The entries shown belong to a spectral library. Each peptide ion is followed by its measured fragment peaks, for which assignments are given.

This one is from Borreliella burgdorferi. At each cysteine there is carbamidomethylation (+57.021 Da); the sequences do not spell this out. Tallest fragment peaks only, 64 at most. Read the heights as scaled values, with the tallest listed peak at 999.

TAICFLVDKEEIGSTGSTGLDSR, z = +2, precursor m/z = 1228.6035
#1 picco 1651.779 int. 999 "y16"
#2 picco 1037.488 int. 981 "y11"
#3 picco 262.152 int. 944 "y2"
#4 picco 1408.657 int. 770 "y14"
#5 picco 1536.752 int. 693 "y15"
#6 picco 1750.848 int. 679 "y17"
#7 picco 1279.615 int. 529 "y13"
#8 picco 1150.572 int. 464 "y12"
#9 picco 593.277 int. 349 "b5"
#10 picco 1863.931 int. 332 "y18"
#11 picco 1219.599 int. 308 "parent-H2O++"
#12 picco 706.361 int. 290 "b6"
#13 picco 421.191 int. 282 "int(ICF)"
#14 picco 1086.021 int. 280 "y20++"
#15 picco 1306.637 int. 252 "b11"
#16 picco 1419.720 int. 237 "b12"
#17 picco 1177.595 int. 228 "b10"
#18 picco 792.387 int. 214 "y8"
#19 picco 980.468 int. 199 "y10"
#20 picco 805.430 int. 167 "b7"
#21 picco 688.350 int. 159 "b6-H2O"
#22 picco 446.208 int. 156 "b4"
#23 picco 575.266 int. 155 "b5-H2O"
#24 picco 893.434 int. 154 "y9"
#25 picco 1142.564 int. 152 "y21++"
#26 picco 1390.642 int. 137 "y14-H2O"
#27 picco 286.177 int. 128 "b3"
#28 picco 1206.592 int. 121
#29 picco 173.092 int. 121 "b2"
#30 picco 308.107 int. 120 "int(CF)"
#31 picco 565.282 int. 113 "a5"
#32 picco 678.365 int. 112 "a6"
#33 picco 648.333 int. 103 "y6"
#34 picco 480.192 int. 102
#35 picco 1006.509 int. 101 "y19++ isotope"
#36 picco 920.458 int. 100 "b8"
#37 picco 1634.760 int. 96 "y16-NH3"
#38 picco 547.283 int. 96 "y5"
#39 picco 520.260 int. 90 "int(CFLV)"
#40 picco 502.268 int. 87
#41 picco 377.179 int. 85 "y3"
#42 picco 932.471 int. 80 "y18++"
#43 picco 1159.584 int. 79 "b10-H2O"
#44 picco 1633.768 int. 77 "y16-H2O"
#45 picco 1006.006 int. 75 "y19++"
#46 picco 692.345 int. 74
#47 picco 462.182 int. 72
#48 picco 1261.601 int. 70 "y13-H2O"
#49 picco 389.183 int. 69
#50 picco 1210.593 int. 69
#51 picco 1732.841 int. 68 "y17-H2O"
#52 picco 735.365 int. 68 "y7"
#53 picco 1275.607 int. 68
#54 picco 875.928 int. 66 "y17++"
#55 picco 280.112 int. 64 "int(CF-CO)"
#56 picco 1134.555 int. 61 "y12-NH3 isotope"
#57 picco 175.119 int. 60 "y1"
#58 picco 274.123 int. 58 "int(IC)"
#59 picco 768.879 int. 57 "y15++"
#60 picco 1133.556 int. 54 "y12-NH3"
#61 picco 355.199 int. 54
#62 picco 674.334 int. 52
#63 picco 133.043 int. 51 "C(cam) immonium"
#64 picco 484.258 int. 51
Conf.: 99%